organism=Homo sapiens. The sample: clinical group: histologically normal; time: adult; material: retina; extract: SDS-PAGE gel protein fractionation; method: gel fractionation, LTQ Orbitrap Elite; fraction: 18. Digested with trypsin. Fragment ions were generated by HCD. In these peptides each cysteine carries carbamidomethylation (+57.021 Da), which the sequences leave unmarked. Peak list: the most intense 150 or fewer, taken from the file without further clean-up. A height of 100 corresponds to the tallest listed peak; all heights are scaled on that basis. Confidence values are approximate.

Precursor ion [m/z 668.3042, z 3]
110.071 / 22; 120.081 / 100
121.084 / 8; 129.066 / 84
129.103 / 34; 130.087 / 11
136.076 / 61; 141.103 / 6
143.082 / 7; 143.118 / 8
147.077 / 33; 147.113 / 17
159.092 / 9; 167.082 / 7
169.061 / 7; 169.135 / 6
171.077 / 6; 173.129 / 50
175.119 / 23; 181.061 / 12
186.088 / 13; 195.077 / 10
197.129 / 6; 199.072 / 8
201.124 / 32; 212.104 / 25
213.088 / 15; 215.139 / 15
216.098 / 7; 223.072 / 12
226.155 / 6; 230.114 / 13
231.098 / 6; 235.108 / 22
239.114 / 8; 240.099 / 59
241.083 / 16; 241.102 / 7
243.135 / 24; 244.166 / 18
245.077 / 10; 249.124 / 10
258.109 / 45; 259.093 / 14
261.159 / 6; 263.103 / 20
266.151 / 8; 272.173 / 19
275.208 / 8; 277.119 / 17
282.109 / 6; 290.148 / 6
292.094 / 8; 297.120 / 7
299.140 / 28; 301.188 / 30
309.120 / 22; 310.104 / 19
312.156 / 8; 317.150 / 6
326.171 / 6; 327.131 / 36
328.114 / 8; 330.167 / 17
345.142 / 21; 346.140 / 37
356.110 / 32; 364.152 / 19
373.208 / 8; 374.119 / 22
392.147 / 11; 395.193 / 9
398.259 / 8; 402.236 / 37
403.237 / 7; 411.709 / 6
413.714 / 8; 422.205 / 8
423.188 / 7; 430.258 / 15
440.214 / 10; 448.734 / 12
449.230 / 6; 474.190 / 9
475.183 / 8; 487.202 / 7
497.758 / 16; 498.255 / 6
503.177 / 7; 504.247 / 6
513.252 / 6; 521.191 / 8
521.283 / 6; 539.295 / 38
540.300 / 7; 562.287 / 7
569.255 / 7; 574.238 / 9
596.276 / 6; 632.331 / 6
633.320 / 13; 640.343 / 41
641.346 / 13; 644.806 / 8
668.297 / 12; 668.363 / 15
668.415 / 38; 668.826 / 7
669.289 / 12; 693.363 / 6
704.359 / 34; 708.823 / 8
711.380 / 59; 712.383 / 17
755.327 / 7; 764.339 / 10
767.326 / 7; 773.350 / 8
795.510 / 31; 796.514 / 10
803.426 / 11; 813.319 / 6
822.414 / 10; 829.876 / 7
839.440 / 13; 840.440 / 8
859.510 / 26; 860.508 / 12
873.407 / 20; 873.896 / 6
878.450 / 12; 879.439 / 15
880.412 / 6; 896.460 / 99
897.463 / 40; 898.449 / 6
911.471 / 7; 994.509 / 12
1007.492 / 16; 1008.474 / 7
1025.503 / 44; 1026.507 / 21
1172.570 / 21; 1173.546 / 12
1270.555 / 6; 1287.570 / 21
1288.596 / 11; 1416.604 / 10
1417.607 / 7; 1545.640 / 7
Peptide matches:
- [Acetyl]-SQSLEEDFEGQATHTGPK | 99%
Elemental formula: C84H127N23O34; Calculated monoisotopic mass: 2001.8916 Da; Error: -0.4 ppm; Explained intensity: 58%; Bond coverage: 15 of 17; Organism: Homo sapiens; Neutral mass: 2001.891 Da; Order not fixed by the main ion series: S1-Q2, E6-D7
Peak annotations:
147.11	y1
244.17	y2
301.19	y3
402.24	y4
539.30	y5
640.34	y6
711.38	y7
839.44	y8
896.46	y9
448.73	y9^2
1025.50	y10
513.25	y10^2
1172.57	y11
708.82	y13^2
773.35	y14^2
873.41	y16^2
258.11	b2
345.14	b3
129.10	y1-H2O
130.09	y1-NH3
226.16	y2-H2O
521.28	y5-H2O
693.36	y7-H2O
822.41	y8-NH3
411.71	y8-NH3^2
878.45	y9-H2O
879.44	y9-NH3
1007.49	y10-H2O
1008.47	y10-NH3
504.25	y10-H2O^2
764.34	y14-H2O^2
240.10	b2-H2O
241.08	b2-NH3
327.13	b3-H2O
328.11	b3-NH3
440.21	b4-H2O
569.26	b5-H2O
230.11	a2
317.15	a3
173.13	int(SL-CO)
186.09	int(GQ)
201.12	int(SL)
215.14	int(LE-CO)
216.10	int(QS)
231.10	int(EE-CO)
235.11	int(DF-CO)
239.11	int(TH)
243.14	int(LE)
245.08	int(ED)
249.12	int(FE-CO)
259.09	int(EE)
263.10	int(DF)
277.12	int(FE)
312.16	int(SLE-H2O)
330.17	int(SLE)
356.11	int(EED-H2O)
374.12	int(EED)
392.15	int(EDF)
487.20	int(LEED)
521.19	int(EEDF)
110.07	imm H
120.08	imm F
121.08	imm F iso1
241.10	b2-H2O iso1
403.24	y4 iso1
540.30	y5 iso1
641.35	y6 iso1
712.38	y7 iso1
840.44	y8 iso1
897.46	y9 iso1
1026.51	y10 iso1